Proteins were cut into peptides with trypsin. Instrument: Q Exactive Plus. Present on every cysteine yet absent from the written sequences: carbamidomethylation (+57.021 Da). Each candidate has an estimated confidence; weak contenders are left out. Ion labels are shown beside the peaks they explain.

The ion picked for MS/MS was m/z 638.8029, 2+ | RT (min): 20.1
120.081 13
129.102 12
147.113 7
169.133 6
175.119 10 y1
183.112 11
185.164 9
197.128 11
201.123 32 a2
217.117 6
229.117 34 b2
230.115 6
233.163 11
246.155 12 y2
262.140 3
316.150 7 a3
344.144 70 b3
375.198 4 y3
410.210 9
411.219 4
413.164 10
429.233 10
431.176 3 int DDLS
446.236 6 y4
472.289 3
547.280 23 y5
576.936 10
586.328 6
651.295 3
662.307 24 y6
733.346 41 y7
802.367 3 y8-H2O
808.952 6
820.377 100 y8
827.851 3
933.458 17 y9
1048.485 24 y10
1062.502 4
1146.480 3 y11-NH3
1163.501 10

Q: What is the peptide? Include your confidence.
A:
* LDDLSADTAEAR, very high, 99%

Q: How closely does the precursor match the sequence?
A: Error -2.4 ppm vs. calculated m/z 638.8044.

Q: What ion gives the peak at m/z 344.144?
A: Peak at m/z 344.144, assigned b3: the first 3 residues (LDD), charge 1+.

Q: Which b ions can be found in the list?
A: b2 and b3.

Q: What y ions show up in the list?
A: y1, y2, y3, y4, y5, y6, y7, y8, y9 and y10.